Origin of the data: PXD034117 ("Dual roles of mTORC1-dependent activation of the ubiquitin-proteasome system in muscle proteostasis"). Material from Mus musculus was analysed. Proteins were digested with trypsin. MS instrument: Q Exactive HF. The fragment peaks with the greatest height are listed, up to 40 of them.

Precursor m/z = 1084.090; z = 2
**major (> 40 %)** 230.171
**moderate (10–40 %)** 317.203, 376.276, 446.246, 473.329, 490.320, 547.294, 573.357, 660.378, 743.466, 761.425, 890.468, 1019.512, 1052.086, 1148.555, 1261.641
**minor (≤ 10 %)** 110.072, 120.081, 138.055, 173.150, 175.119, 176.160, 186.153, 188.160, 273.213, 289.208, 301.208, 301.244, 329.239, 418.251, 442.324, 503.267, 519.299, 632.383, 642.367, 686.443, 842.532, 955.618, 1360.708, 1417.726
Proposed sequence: [TMT6plex]-SETITEEELVGLM[Oxidation]NK[TMT6plex]
Probability: 99%
PTMs: a TMT 6/10/11-plex tag on the N-terminus, oxidation on M13 and a TMT 6/10/11-plex tag on K15 | Molecular formula: C87[13C]8H161N19[15N]2O33S | Monoisotopic mass: 2166.1495 Da | Bond coverage: 13 of 14 | Precursor neutral mass: 2166.165 Da
Peak annotations: 230.17 is cleaved tag, 289.21 is a1, 317.20 is b1, 376.28 is y1, 418.25 is a2, 446.25 is b2, 490.32 is y2, 519.30 is a3, 547.29 is b3, 573.36 is y3-CH4SO, 632.38 is a4, 642.37 is b4-H2O, 660.38 is b4, 686.44 is y4-CH4SO, 743.47 is y5-CH4SO, 761.43 is b5, 842.53 is y6-CH4SO, 890.47 is b6, 955.62 is y7-CH4SO, 1019.51 is b7, 1052.09 is precursor-CH4SO^2, 1148.56 is b8, 1261.64 is b9, 1360.71 is b10, 1417.73 is b11